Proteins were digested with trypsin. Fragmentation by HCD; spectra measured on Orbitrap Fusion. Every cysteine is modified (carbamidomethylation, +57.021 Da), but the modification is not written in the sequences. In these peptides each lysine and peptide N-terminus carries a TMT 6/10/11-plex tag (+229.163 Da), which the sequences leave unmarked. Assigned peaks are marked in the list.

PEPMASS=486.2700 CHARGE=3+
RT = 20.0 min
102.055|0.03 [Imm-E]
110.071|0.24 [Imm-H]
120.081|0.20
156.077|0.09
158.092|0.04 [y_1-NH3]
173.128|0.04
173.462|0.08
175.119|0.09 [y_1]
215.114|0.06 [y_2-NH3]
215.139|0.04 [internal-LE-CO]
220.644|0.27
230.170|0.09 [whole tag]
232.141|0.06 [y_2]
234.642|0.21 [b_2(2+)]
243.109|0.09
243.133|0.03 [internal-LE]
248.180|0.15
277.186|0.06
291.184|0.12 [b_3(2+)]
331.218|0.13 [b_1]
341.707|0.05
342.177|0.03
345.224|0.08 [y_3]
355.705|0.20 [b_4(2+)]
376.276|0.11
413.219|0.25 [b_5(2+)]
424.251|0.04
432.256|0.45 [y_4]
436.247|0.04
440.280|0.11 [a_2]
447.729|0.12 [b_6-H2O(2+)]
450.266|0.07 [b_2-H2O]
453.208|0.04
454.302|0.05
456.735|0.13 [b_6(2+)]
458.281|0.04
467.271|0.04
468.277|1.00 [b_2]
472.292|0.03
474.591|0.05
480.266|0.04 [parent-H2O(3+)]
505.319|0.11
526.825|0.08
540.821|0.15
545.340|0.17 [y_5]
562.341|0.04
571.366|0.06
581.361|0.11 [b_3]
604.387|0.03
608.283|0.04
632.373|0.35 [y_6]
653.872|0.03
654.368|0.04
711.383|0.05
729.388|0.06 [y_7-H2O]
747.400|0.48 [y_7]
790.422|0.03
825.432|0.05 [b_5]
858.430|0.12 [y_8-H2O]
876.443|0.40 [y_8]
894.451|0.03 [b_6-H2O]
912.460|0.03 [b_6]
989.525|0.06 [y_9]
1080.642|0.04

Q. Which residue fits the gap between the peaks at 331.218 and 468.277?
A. It works out to 137.059, which fits histidine (H) (residue mass 137.059).

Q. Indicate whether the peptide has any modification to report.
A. No, nothing to report.

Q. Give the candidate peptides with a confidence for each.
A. THLEDSLSLGR 99%

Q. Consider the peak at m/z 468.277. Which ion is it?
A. At m/z 468.277 the ion is b_2, which denotes the first 2 residues (TH), charge 1+.

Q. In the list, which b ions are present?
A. b1, b2, b3, b4, b5 and b6.

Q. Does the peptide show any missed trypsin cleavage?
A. Count: 0.

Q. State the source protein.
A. Dynein axonemal heavy chain 8 (DNAH8, Q96JB1), residues 3500 to 3510.